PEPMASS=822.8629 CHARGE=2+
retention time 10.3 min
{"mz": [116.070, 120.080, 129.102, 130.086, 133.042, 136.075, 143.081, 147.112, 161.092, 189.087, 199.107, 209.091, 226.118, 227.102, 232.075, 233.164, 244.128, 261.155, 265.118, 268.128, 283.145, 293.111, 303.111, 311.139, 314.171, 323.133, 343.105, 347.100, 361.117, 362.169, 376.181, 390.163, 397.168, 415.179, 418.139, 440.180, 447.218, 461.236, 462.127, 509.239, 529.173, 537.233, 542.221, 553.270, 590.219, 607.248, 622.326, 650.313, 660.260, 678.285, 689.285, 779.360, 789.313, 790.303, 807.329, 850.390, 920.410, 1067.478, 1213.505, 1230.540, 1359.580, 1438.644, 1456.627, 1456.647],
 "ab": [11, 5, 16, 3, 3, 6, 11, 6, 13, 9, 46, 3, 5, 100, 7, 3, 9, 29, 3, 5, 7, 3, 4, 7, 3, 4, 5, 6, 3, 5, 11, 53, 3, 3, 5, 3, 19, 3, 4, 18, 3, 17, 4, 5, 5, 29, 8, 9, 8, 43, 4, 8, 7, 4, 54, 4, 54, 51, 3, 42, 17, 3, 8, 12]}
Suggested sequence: STPEYFLEAC(cam)ADNK (prob. 99%)
PTMs: carbamidomethylation on C10 | Formula: C71H105N17O26S | Calculated mass: 1643.7137 Da | Cleavages seen: 12 of 13 | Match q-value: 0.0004 | Measured neutral mass: 1643.711 Da | Residues the ladder does not order: S1-T2
Peak identities:
  227.102 int. PE
  807.329 y7
  920.410 y8
  390.163 int. PEY
  1067.478 y9
  199.107 int. TP
  678.285 y6
  1230.540 y10
  261.155 y2
  607.248 y5
  447.218 y4
  1359.580 y11
  537.233 int. PEYF
  129.102 y1-H2O
  161.092 a2
  1456.647 y12
  376.181 y3
  244.128 y2-NH3
  189.087 b2
  650.313 int. PEYFL
  779.360 int. PEYFLE
  232.075 int. AC(cam)
  311.139 int. YF
  283.145 int. YF-CO
  789.313 y7-H2O
  147.112 y1
  347.100 int. C(cam)AD
  136.075 imm Y
  343.105 int. EAC(cam)-H2O
  268.128 b3-H2O
  418.139 int. AC(cam)AD
  590.219 y5-NH3
  120.080 imm F
  303.111 int. AC(cam)A
  790.303 y7-NH3
  293.111 int. EY
  265.118 int. EY-CO
  361.117 int. EAC(cam)
  440.180 int. EYF
  415.179 b4
  461.236 int. FLEA
  130.086 y1-NH3
  209.091 int. PE-H2O
  314.171 int. LEA
  133.042 imm C(cam)
  1213.505 y10-NH3
  397.168 b4-H2O

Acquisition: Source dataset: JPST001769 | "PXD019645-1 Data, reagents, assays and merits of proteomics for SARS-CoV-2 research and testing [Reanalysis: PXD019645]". Enzymatic digestion was performed using trypsin. MS/MS acquired on Orbitrap Fusion Lumos.